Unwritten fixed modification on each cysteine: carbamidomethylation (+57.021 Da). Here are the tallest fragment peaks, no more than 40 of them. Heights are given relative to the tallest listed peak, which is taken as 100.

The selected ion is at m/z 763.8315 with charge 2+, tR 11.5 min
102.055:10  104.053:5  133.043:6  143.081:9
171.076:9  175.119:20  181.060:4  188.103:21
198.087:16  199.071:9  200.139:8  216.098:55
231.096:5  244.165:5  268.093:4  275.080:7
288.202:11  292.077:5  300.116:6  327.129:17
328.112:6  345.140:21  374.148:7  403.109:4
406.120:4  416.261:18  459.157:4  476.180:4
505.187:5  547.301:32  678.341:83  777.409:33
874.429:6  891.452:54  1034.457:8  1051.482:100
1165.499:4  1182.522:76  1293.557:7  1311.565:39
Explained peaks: imm(E) = 102.055, imm(M) = 104.053, imm(C(cam)) = 133.043, y1 = 175.119, a2 = 188.103, b2-H2O = 198.087, b2-NH3 = 199.071, b2 = 216.098, internal TE = 231.096, internal CN = 275.080, y2 = 288.202, internal MC = 292.077, b3-H2O = 327.129, b3-NH3 = 328.112, b3 = 345.140, internal CNV = 374.148, internal MCN = 406.120, y3 = 416.261, b4-NH3 = 459.157, b4 = 476.180, internal MCNV = 505.187, y4 = 547.301, y5 = 678.341, y6 = 777.409, y7-NH3 = 874.429, y7 = 891.452, y8-NH3 = 1034.457, y8 = 1051.482, y9-NH3 = 1165.499, y9 = 1182.522, y10-H2O = 1293.557, y10 = 1311.565
Peptide matches:
* NTEMCNVMMQLR | 99%
PTMs: only the fixed ones
Calculated mass: 1525.6510 Da
Cleavages seen: 10 of 11
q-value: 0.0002
Order not shown by the fragments: N1-T2

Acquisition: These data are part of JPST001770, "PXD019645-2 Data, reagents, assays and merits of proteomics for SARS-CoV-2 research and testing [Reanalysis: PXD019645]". The protein sample was treated with trypsin for digestion. MS used: Orbitrap Fusion Lumos.